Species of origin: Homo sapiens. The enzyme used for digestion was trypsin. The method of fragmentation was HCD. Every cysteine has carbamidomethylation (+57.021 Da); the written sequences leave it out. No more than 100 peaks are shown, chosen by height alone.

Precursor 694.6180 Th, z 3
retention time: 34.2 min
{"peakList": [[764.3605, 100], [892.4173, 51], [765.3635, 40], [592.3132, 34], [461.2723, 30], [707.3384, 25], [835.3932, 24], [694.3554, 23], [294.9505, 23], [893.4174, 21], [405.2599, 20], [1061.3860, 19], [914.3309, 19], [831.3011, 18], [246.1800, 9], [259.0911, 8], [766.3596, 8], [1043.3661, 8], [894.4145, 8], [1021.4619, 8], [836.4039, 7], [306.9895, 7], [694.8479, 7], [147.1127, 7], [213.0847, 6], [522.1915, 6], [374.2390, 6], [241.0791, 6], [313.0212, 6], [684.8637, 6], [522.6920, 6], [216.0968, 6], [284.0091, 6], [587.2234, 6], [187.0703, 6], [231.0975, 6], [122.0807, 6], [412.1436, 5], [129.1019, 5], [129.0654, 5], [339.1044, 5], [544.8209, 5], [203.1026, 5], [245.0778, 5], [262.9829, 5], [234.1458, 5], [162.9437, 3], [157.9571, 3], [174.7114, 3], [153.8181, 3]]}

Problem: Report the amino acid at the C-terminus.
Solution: That is lysine (K).

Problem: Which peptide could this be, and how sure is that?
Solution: IGDGEDDETEEGAGDMSQVK
Chance of being right: 0.99
Not ruled out: nothing close

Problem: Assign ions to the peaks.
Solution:
129.0654	internal GA
129.1019	y1-H2O
147.1127	y1
187.0703	internal GE
203.1026	internal ET-CO
213.0847	internal ET-H2O
216.0968	internal SQ
231.0975	internal ET
245.0778	internal ED
246.1800	y2
259.0911	internal EE
374.2390	y3
461.2723	y4
587.2234	b6
592.3132	y5
707.3384	y6
764.3605	y7
765.3635	y7+i
831.3011	b8
835.3932	y8
836.4039	y8+i
892.4173	y9
893.4174	y9+i
894.4145	y9+2i
914.3309	b9-H2O
1021.4619	y10
1043.3661	b10-H2O
1061.3860	b10

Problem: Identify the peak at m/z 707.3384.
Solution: m/z 707.3384 is y6: the last 6 residues (DMSQVK), charge 1+.

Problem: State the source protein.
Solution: C-Jun-amino-terminal kinase-interacting protein 3 (MAPK8IP3, Q9UPT6), residues 1296 to 1315.

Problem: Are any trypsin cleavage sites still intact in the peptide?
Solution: Missed cleavages: none.

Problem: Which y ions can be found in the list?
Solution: y1, y2, y3, y4, y5, y6, y7, y8, y9 and y10.